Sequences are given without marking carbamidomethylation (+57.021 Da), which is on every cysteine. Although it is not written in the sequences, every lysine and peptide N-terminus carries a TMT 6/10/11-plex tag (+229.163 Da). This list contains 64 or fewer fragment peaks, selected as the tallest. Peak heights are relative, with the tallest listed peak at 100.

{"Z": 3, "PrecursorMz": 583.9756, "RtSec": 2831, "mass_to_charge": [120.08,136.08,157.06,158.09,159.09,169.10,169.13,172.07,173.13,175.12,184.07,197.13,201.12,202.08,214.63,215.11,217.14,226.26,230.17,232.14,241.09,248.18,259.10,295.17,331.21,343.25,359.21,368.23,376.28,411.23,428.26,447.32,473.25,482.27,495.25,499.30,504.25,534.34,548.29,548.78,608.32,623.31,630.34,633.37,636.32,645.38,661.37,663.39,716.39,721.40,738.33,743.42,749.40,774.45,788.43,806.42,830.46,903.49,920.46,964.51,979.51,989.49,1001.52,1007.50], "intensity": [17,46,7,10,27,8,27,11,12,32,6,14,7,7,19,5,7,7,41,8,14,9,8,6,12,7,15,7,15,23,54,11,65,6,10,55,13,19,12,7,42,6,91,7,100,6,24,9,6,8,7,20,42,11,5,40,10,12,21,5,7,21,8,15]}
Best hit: ENYLGNSLMAPVGR [0.99]
Mods: only the fixed ones | Monoisotopic mass: 1748.9082 Da | Backbone bonds with an ion: 12 of 13 | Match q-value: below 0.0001 | Protein: Multiple myeloma tumor-associated protein 2 (MMTAG2, Q9BU76) | Precursor neutral mass: 1748.905 Da | Order not shown by the fragments: P11-V12
Interpreted peaks: y1 = 175.12, y2 = 232.14, y4 = 428.26, y4 2+ = 214.63, y5 = 499.30, y6 = 630.34, y7 = 743.42, y8 = 830.46, y10 = 1001.52, b1 = 359.21, b2 = 473.25, b3 = 636.32, b4 = 749.40, b5 = 806.42, b6 = 920.46, b7 = 1007.50, y1-NH3 = 158.09, y2-NH3 = 215.11, y4-NH3 = 411.23, y5-NH3 = 482.27, b7-H2O = 989.49, a3 = 608.32, a4 = 721.40, a7 = 979.51, internal AP = 169.10, internal PV-CO = 169.13, internal GN = 172.07, internal SL-CO = 173.13, internal NS-H2O = 184.07, internal PV = 197.13, internal SL = 201.12, internal NS = 202.08, internal GNS-H2O = 241.09, internal GNS = 259.10, imm. Y = 136.08, tag ion = 230.17

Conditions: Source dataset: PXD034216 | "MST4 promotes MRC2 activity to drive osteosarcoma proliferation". Source species: Homo sapiens. The study examines how the kinase MST4 drives osteosarcoma cell proliferation. SaOS-2 osteosarcoma cells overexpressing MST4 were compared with empty-vector control cells (three dish replicates each) by TMT-labelled quantitative proteomics, with follow-up PRM validation and siRNA knockdown of candidate proteins. Recorded for this sample: strain: SaOS-2; material: osteosarcoma cells; tmt mix: MST4 overexpression and empty vector control, three replicates each. Digestion: trypsin. How were the spectra acquired? On Orbitrap Fusion, using HCD.